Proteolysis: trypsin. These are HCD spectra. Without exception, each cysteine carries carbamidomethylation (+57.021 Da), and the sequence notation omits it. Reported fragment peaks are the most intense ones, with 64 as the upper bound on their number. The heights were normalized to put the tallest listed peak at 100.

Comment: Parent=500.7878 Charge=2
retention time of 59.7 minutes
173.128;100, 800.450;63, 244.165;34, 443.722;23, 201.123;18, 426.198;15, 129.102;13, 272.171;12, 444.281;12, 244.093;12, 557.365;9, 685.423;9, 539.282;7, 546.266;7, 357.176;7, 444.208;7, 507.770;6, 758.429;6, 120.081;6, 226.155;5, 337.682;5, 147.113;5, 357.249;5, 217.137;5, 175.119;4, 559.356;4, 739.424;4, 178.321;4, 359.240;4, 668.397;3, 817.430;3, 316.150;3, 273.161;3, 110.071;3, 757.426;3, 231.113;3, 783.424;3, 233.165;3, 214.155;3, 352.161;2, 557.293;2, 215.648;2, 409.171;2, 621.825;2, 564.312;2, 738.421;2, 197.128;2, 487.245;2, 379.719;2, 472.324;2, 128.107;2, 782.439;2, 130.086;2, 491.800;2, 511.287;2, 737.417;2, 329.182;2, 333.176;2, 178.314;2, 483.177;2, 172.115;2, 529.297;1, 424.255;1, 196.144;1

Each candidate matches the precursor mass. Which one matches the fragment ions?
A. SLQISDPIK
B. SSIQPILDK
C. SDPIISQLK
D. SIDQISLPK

SIDQISLPK, choice D.

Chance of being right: 0.99
Assignments:
y1 147.113
y2 244.165
y3 357.249
y4 444.281
y5 557.365
y6 685.423
y7 800.450
b2 201.123
b3 316.150
b4 444.208
b5 557.293
y1-H2O 129.102
y1-NH3 130.086
y2-H2O 226.155
y6-NH3 668.397
y7-H2O 782.439
y7-NH3 783.424
b4-H2O 426.198
b5-H2O 539.282
a2 173.128
a5 529.297
internal DQ 244.093
internal QIS 329.182
internal IDQ 357.176
Apparently also in the isolation window: VDHSSPPRPPLSTASLIAR, charge 4, m/z 501.03; its peaks: y1 175.119, b3 352.161, y3 359.240, y4 472.324, y5 559.356